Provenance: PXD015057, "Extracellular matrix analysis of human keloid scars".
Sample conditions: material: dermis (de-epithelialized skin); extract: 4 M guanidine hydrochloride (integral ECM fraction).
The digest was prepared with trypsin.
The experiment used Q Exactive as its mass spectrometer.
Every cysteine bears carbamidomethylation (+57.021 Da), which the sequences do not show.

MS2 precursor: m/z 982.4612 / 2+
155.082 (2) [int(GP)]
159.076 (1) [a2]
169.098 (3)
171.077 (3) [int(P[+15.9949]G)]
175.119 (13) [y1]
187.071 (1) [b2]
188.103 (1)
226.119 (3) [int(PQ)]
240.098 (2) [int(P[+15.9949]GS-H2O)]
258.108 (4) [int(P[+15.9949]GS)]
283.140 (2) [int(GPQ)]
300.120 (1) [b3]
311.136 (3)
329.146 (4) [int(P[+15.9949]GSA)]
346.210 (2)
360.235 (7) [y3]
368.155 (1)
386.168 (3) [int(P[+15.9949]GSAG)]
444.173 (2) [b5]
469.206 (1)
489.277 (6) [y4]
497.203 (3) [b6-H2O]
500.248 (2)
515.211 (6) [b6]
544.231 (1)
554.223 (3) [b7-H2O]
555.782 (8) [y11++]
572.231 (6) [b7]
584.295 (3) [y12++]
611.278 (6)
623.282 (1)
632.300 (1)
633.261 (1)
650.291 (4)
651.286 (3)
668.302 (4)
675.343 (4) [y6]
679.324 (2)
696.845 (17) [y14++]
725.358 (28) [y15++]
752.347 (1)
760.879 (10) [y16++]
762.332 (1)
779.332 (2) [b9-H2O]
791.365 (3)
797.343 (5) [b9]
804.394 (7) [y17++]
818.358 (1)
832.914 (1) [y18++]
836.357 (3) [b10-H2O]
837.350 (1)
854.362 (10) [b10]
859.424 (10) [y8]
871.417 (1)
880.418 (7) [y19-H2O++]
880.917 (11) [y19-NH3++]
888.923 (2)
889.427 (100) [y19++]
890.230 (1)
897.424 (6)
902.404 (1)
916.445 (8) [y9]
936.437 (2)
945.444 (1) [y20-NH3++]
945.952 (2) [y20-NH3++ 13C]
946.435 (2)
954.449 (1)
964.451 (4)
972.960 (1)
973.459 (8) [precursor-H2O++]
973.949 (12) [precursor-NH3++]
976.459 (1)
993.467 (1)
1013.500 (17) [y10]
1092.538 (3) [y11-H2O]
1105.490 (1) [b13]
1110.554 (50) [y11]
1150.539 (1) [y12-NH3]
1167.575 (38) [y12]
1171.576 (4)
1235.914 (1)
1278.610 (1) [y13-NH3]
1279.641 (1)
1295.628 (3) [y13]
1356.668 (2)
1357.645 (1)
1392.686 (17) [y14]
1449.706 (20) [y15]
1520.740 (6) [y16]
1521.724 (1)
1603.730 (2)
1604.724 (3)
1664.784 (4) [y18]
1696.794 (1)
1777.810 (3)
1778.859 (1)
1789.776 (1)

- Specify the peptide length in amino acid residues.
  Peptide length = 21 residues.

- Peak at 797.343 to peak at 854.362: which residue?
  Taking the difference yields 57.019, in agreement with glycine (G), residue mass 57.021.

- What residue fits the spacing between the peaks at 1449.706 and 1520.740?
  The match is alanine (A): gap 71.034, residue mass 71.037.

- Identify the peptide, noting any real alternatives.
  1. GEP[+15.9949]GSAGPQGPPGPSGEEGKR, highly likely, 90%

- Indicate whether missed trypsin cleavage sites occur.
  Missed sites: 1, after K20.

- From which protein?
  Collagen alpha-2(I) chain (COL1A2, P08123), residues 361 to 381.